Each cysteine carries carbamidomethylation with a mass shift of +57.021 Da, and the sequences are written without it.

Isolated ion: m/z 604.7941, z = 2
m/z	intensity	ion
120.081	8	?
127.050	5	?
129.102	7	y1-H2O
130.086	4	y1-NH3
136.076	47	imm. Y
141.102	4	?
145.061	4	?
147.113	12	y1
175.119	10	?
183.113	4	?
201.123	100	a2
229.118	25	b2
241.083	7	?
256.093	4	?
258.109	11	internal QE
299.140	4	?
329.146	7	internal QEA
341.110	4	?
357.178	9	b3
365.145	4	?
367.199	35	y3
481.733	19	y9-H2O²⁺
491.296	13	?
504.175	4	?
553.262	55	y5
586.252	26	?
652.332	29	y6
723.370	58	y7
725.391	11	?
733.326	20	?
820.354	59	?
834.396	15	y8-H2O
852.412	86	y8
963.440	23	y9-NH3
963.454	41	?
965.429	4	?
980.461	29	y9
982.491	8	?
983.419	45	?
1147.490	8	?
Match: DLQEAVADGYK, very strong
Elemental formula: C52H81N13O20; Theoretical neutral mass: 1207.5721 Da; Precursor error: +1.3 ppm; Cleavages seen: 7 of 10; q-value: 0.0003; From protein: Augmin complex subunit dgt3 (LOC113502465, A0A7E5WGL1); Neutral mass: 1207.574 Da; Order not fixed by the main ion series: D1-L2, A7-D8, G9-Y10

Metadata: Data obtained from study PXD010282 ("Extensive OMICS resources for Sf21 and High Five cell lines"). Organisms in this study: Spodoptera frugiperda and Trichoplusia ni. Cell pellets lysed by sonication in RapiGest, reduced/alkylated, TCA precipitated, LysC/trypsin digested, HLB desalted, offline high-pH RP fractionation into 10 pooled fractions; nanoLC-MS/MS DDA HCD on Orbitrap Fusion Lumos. Recorded for this sample: strain: High Five; material: cells; extract: tryptic peptides, high pH reversed-phase prefractionated; method: MaxQuant Andromeda peak list, HCD FTMS. The digesting enzyme was trypsin. Fragment m/z values are singly charged equivalents where a charge could be assigned, and as recorded otherwise.